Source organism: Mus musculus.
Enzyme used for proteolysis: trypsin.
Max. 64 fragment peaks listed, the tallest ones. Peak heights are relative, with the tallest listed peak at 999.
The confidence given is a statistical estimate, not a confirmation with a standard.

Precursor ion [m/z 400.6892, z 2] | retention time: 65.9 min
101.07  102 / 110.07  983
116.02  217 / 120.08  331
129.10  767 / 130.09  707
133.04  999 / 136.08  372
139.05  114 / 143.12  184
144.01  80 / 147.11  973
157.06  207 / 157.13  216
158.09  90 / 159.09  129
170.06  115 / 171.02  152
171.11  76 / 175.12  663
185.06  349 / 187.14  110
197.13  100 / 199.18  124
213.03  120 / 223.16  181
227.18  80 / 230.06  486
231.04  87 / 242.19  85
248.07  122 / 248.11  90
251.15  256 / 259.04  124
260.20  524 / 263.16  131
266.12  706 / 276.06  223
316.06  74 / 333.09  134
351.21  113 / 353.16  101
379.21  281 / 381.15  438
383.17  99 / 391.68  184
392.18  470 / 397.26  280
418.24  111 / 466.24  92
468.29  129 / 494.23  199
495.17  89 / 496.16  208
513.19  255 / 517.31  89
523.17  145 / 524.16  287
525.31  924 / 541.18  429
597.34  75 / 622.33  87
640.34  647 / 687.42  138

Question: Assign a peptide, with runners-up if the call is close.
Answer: C(+57.02)DGAHIK [99%]

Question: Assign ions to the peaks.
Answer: 110.07 immonium H | 129.10 y(1)-H2O | 130.09 y(1)-NH3 | 133.04 a(1) | 147.11 y(1) | 223.16 internal HI-CO | 242.19 y(2)-H2O | 248.07 a(2) | 251.15 internal HI | 260.20 y(2) | 263.16 y(5) 2+ | 266.12 internal GAH | 276.06 b(2) | 333.09 b(3) | 379.21 internal GAHI | 381.15 internal DGAH | 391.68 p-H2O 2+ | 392.18 p-NH3 2+ | 397.26 y(3) | 468.29 y(4) | 513.19 a(5) | 523.17 b(5)-H2O | 525.31 y(5) | 541.18 b(5) | 622.33 y(6)-H2O | 640.34 y(6)

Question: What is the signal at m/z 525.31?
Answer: m/z 525.31 is identified as y(5), representing the last 5 residues (GAHIK), charge 1+.

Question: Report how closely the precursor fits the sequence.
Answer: The calculated m/z is 400.6896, so the error is -1.0 ppm.

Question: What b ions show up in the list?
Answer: b2, b3 and b5.

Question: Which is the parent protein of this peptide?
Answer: CDGSH iron-sulfur domain-containing protein 1 (Cisd1, Q91WS0), residues 83 to 89.